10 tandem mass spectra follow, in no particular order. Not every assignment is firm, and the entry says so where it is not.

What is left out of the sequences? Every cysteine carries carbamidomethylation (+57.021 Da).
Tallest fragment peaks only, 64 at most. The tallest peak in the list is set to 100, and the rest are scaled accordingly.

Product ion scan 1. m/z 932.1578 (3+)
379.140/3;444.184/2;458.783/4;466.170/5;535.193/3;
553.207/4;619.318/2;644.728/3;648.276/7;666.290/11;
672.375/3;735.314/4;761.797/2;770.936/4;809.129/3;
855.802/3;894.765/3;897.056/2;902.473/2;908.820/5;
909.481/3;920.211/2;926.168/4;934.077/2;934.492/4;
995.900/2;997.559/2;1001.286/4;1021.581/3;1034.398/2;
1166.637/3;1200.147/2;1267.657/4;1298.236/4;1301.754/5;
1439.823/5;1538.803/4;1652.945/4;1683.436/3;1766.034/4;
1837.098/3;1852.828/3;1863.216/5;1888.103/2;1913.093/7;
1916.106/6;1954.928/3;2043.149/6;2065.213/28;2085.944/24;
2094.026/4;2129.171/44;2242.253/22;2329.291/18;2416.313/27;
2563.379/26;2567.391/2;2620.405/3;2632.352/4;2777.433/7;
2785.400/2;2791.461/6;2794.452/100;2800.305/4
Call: ACFSSISEFLLTHPVLSFGIQVVSR
Certainty: 0.90
Residues whose order the peaks leave open: A1-C2, L11-H13, P14-G19, I20-R25
Interpreted peaks:
* 1301.754 = y12
* 1652.945 = y15
* 1766.034 = y16
* 1913.093 = y17
* 1021.581 = y18²⁺
* 2129.171 = y19
* 2242.253 = y20
* 2329.291 = y21
* 2416.313 = y22
* 2563.379 = y23
* 379.140 = b3
* 466.170 = b4
* 553.207 = b5
* 666.290 = b6
* 2094.026 = b19
* 1200.147 = y22-NH3²⁺
* 535.193 = b5-H2O
* 648.276 = b6-H2O
* 735.314 = b7-H2O
* 2794.452 = parent

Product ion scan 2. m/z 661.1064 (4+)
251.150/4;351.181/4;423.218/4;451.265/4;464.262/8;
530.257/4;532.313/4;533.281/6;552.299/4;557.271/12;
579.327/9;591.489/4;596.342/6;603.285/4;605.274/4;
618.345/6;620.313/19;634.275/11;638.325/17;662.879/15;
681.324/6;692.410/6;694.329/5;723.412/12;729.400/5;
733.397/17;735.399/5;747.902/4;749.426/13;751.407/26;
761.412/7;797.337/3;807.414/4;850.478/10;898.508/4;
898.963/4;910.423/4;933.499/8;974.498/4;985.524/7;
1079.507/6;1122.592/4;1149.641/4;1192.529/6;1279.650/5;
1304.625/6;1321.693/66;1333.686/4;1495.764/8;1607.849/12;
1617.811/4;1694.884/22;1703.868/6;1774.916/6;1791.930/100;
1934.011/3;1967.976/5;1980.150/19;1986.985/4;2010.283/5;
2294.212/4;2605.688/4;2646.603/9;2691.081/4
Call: HVNLSSLVPSLCVHLCSSHLLLR
Certainty: 0.90
Residues whose order the peaks leave open: H1-N3, L11-V13, H14-L15, C16-R23
Interpreted peaks:
* 985.524 = y8
* 618.345 = y10²⁺
* 1607.849 = y13
* 1694.884 = y14
* 1791.930 = y15
* 351.181 = b3
* 464.262 = b4
* 638.325 = b6
* 751.407 = b7
* 850.478 = b8
* 1774.916 = y15-NH3
* 533.281 = b5-H2O
* 620.313 = b6-H2O
* 733.397 = b7-H2O
* 723.412 = a7
* 251.150 = HL internal
* 451.265 = SHLL internal
* 557.271 = PSLCV internal
* 694.329 = PSLCVH internal

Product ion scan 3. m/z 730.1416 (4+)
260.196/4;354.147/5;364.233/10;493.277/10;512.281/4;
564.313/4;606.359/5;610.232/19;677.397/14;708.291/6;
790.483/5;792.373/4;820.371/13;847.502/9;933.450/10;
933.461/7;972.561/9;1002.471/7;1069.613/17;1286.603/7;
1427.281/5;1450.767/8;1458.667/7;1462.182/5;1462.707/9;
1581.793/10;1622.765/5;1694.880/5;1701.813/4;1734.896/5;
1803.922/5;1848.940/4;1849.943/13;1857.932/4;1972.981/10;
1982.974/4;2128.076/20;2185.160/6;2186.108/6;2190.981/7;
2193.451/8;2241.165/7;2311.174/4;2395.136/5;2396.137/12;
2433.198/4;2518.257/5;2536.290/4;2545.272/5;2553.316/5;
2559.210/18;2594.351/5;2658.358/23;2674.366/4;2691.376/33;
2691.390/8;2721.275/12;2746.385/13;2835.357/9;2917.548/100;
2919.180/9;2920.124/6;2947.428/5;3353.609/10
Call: ILHEIALGVNYLHNM(ox)NPPLLHHDLK
Certainty: 0.99
Residues whose order the peaks leave open: V9-N10, H13-M15, P18-H21, H22-D23, L24-K25
Interpreted peaks:
* 260.196 = y2
* 512.281 = y4
* 972.561 = y8
* 1069.613 = y9
* 1581.793 = y13
* 1694.880 = y14
* 1857.932 = y15
* 2128.076 = y18
* 2241.165 = y19
* 2691.376 = y23
* 364.233 = b3
* 493.277 = b4
* 606.359 = b5
* 677.397 = b6
* 790.483 = b7
* 847.502 = b8
* 1734.896 = b15
* 1848.940 = b16
* 2658.358 = b23
* 2536.290 = y22-H2O
* 2674.366 = y23-NH3
* 2594.351 = b23-CH4SO
* 2917.548 = parent

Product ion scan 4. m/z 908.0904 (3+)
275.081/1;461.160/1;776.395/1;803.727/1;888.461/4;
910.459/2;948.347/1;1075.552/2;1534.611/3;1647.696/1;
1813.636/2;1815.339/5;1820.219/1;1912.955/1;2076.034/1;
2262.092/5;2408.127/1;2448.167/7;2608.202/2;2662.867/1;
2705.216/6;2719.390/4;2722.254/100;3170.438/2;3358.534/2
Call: NCWGEYHPYNNVLWLHYLTDK
Certainty: 0.90
Residues whose order the peaks leave open: G4-E5, P8-V12, W14-L15, H16-K21
Interpreted peaks:
* 776.395 = y6
* 1075.552 = y8
* 888.461 = y14²⁺
* 1912.955 = y15
* 2076.034 = y16
* 2262.092 = y18
* 2448.167 = y19
* 2608.202 = y20
* 275.081 = b2
* 461.160 = b3
* 1534.611 = b12
* 1647.696 = b13
* 2722.254 = parent

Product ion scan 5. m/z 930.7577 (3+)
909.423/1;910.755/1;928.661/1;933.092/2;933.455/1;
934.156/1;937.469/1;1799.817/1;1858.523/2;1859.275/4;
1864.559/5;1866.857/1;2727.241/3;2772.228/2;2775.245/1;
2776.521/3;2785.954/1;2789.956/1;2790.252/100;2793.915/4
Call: M(ox)LLSDFSHHHIEM(ox)ACTLLETCGR
Certainty: 0.60
Interpreted peaks:
* 909.423 = parent-CH4SO³⁺
* 2790.252 = parent

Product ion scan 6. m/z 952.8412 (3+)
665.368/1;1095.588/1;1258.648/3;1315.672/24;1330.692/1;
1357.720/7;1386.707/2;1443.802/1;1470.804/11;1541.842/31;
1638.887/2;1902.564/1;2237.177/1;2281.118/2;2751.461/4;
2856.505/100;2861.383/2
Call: TKPFHRKFSELVAPGHVQWM(ox)AVFK
Certainty: 0.60
Interpreted peaks:
* 1315.672 = y11
* 1386.707 = y12
* 1258.648 = b10
* 1470.804 = b12
* 1541.842 = b13
* 1638.887 = b14

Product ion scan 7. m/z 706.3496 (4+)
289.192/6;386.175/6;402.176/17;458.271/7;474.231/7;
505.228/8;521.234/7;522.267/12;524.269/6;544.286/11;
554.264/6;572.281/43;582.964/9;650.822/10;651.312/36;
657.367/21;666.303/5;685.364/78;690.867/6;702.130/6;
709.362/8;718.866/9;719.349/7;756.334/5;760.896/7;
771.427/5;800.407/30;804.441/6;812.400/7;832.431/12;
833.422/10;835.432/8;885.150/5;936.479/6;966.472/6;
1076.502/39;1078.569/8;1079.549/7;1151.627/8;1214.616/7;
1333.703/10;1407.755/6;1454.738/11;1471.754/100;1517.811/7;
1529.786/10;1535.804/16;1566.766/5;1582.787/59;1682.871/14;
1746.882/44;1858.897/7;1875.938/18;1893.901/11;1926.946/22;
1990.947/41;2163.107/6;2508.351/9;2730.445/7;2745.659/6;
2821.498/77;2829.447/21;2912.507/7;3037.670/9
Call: THYGLLFDEFQGLSHLEALEM(ox)LSR
Certainty: 0.99
Residues whose order the peaks leave open: T1-Y3, G4-L5, G12-S14, H15-L16, A18-L19, M21-R24
Interpreted peaks:
* 522.267 = y4
* 651.312 = y5
* 835.432 = y7
* 1214.616 = y10
* 1471.754 = y13
* 800.407 = y14²⁺
* 1746.882 = y15
* 582.964 = y15³⁺
* 1990.947 = y17
* 402.176 = b3
* 572.281 = b5
* 685.364 = b6
* 832.431 = b7
* 474.231 = b8²⁺
* 1076.502 = b9
* 1858.897 = b16
* 458.271 = y4-CH4SO
* 1407.755 = y13-CH4SO
* 1454.738 = y13-NH3
* 1535.804 = y14-CH4SO
* 1582.787 = y14-NH3
* 1682.871 = y15-CH4SO
* 1926.946 = y17-CH4SO
* 554.264 = b5-H2O
* 544.286 = a5
* 657.367 = a6
* 804.441 = a7
* 505.228 = LFDE internal

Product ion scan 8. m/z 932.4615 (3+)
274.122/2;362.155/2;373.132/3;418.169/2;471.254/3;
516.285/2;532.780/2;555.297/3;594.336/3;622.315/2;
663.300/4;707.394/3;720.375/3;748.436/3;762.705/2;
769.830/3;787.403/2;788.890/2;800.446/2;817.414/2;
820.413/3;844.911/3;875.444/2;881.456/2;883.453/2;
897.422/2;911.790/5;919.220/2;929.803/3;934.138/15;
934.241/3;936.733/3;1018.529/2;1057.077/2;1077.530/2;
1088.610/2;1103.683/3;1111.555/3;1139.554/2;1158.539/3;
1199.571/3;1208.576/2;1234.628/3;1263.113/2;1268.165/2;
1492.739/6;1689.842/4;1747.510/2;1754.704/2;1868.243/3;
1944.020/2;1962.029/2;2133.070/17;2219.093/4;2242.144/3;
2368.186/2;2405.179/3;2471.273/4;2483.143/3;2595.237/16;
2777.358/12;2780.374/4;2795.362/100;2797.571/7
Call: SILDM(ox)SPFTVTDHTPM(ox)EIVVDIFR
Certainty: 0.90
Residues whose order the peaks leave open: S1-I2, L3-S6, F8-V10, D12-T14, P15-I18, V19-R24
Interpreted peaks:
* 748.436 = y6
* 1234.628 = y10
* 844.911 = y14²⁺
* 1018.529 = y17²⁺
* 2133.070 = y18
* 2595.237 = y22
* 663.300 = b6
* 1208.576 = b11
* 2795.362 = parent

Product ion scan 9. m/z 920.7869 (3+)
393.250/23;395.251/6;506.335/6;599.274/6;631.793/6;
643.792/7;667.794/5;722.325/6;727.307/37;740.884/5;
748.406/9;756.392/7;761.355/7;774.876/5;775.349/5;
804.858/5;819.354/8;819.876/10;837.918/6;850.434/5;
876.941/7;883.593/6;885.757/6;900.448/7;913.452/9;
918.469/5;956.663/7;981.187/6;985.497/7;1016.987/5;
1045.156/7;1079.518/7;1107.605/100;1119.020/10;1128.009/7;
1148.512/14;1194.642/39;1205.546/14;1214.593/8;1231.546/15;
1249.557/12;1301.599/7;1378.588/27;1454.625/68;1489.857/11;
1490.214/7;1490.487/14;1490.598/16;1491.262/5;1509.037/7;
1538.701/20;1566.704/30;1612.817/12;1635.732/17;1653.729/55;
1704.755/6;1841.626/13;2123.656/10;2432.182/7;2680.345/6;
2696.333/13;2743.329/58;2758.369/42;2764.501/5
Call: VYFHPM(ox)TNAATM(ox)GLSPEDFLIFVK
Certainty: 0.90
Residues whose order the peaks leave open: V1-M6, T7-A10, M12-G13, P16-L20, F22-K24
Interpreted peaks:
* 393.250 = y3
* 506.335 = y4
* 1107.605 = y9
* 1194.642 = y10
* 756.392 = y13²⁺
* 1612.817 = y14
* 985.497 = y18²⁺
* 1148.512 = b10
* 1249.557 = b11
* 727.307 = b13²⁺
* 1566.704 = b14
* 1653.729 = b15
* 1128.009 = b20²⁺
* 1231.546 = b11-H2O
* 1378.588 = b12-H2O
* 775.349 = b14-NH3²⁺
* 1635.732 = b15-H2O
* 1119.020 = b20-H2O²⁺
* 1538.701 = a14

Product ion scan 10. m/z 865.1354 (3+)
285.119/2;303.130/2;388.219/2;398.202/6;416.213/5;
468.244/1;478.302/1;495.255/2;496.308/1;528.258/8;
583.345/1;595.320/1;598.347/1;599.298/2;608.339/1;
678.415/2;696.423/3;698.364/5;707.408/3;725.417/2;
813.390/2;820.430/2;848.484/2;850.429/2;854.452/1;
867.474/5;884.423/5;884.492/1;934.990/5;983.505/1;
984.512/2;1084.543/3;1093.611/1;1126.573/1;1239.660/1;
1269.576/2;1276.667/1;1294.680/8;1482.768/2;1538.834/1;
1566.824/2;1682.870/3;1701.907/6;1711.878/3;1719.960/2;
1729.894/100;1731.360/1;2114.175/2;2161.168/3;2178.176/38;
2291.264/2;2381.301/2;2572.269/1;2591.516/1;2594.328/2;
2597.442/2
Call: SAGSLPLVSVSLSTPLTVADVAPHM(ox)K
Certainty: 0.99
Residues whose order the peaks leave open: S1-S4, P6-V8, S9-V10, S11-L12, S13-T14, P15-L16, T17-V18, P23-K26
Interpreted peaks:
* 528.258 = y4
* 599.298 = y5
* 698.364 = y6
* 813.390 = y7
* 884.423 = y8
* 1084.543 = y10
* 1294.680 = y12
* 1482.768 = y14
* 1682.870 = y16
* 934.990 = y18²⁺
* 2178.176 = y21
* 2291.264 = y22
* 303.130 = b4
* 416.213 = b5
* 725.417 = b8
* 820.430 = y8-CH4SO
* 1276.667 = y12-H2O
* 2114.175 = y21-CH4SO
* 2161.168 = y21-NH3
* 285.119 = b4-H2O
* 398.202 = b5-H2O
* 495.255 = b6-H2O
* 608.339 = b7-H2O
* 707.408 = b8-H2O
* 388.219 = a5
* 496.308 = PLVSV internal
* 583.345 = PLVSVS internal

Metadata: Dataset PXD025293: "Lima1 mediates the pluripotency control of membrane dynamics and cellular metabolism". The sample originates from Mus musculus. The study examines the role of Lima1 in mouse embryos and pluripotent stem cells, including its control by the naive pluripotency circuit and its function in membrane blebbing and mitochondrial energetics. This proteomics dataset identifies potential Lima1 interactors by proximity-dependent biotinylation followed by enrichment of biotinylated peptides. Protein digestion was performed with trypsin. These spectra were measured on timsTOF Pro. Where isotope peaks gave a fragment's charge, it was converted to its singly charged m/z.